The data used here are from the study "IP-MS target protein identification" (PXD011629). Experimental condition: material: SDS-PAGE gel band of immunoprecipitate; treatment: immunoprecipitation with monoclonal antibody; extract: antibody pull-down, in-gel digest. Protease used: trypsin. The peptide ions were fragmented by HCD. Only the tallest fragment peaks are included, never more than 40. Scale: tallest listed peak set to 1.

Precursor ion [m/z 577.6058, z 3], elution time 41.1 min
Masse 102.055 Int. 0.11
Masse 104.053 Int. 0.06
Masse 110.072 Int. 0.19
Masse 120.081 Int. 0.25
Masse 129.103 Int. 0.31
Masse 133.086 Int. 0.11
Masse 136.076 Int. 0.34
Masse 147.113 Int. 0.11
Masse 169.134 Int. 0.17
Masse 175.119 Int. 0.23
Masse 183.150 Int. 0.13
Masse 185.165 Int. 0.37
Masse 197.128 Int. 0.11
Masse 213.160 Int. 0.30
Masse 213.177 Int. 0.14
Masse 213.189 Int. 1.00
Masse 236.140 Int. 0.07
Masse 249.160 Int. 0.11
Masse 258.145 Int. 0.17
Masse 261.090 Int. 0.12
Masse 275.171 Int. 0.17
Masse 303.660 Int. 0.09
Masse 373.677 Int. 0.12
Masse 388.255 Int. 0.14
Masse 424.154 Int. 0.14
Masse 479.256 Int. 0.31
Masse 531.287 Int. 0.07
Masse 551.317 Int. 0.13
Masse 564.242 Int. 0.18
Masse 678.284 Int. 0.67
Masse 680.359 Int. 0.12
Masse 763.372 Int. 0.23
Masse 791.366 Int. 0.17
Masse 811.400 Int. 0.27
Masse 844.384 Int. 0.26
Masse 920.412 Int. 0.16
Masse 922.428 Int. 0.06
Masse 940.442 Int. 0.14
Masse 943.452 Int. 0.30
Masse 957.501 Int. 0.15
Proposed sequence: ERYDNLEMEYLQK
Est. probability: 99%
PTMs: none | Chemical formula: C75H115N19O26S | Monoisotopic mass: 1729.7981 Da | Share of listed intensity explained: 44% | Bond coverage: 9 of 12 | Protein's organism: Homo sapiens | Precursor neutral mass: 1729.796 Da
Fragment assignments: 102.06 [a1]; 104.05 [immonium M]; 129.10 [y1-H2O]; 136.08 [immonium Y]; 147.11 [y1]; 258.15 [y2-NH3]; 275.17 [y2]; 388.26 [y3]; 424.15 [internal MEY]; 551.32 [y4]; 564.24 [b4]; 678.28 [b5]; 680.36 [y5]; 763.37 [a6]; 791.37 [b6]; 811.40 [y6]; 920.41 [b7]; 922.43 [y7-H2O]; 940.44 [y7]